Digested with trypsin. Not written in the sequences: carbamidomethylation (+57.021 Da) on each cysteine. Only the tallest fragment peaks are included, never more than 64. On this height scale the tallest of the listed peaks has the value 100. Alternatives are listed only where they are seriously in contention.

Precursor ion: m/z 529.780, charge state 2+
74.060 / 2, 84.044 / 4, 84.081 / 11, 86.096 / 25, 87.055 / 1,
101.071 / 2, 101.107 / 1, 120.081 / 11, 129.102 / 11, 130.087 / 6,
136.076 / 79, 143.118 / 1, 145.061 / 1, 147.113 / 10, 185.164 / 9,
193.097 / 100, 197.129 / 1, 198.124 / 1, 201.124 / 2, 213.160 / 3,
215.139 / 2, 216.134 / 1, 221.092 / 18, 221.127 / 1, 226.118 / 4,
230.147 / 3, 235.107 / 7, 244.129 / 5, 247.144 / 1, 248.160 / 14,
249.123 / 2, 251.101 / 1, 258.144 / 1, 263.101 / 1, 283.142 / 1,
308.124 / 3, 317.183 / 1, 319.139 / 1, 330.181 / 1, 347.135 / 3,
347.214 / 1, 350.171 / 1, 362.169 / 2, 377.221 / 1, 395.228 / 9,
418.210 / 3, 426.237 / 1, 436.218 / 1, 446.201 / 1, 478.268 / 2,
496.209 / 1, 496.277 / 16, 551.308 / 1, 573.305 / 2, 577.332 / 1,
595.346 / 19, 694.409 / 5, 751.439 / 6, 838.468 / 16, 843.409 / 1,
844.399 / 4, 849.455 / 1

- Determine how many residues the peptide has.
  Residues: 10.

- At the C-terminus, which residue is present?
  Lysine, i.e. K.

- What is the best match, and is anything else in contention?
  GYSGVVTFTK
Reliability: 99%

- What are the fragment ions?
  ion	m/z
imm. T	74.060
imm. K-17	84.081
imm. K	101.107
imm. F	120.081
y1-18	129.102
y1-17	130.087
imm. Y	136.076
int. SG	145.061
y1	147.113
a2	193.097
int. VT	201.124
b2	221.092
int. TF-28	221.127
int. SGV-18	226.118
y2-18	230.147
int. SGV	244.129
y2	248.160
int. TF	249.123
int. YS	251.101
b3	308.124
b4-18	347.135
int. TFT	350.171
y3-18	377.221
y3	395.228
b5-18	446.201
y4-18	478.268
y4	496.277
y5-18	577.332
y5	595.346
y6	694.409
y7	751.439
y8	838.468

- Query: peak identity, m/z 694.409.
  m/z 694.409 is identified as y6, representing the last 6 residues (VVTFTK), charge 1+.

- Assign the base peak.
  Ion: a2. m/z: 193.097. Corresponds to the first 2 residues (GY), charge 1+, minus CO.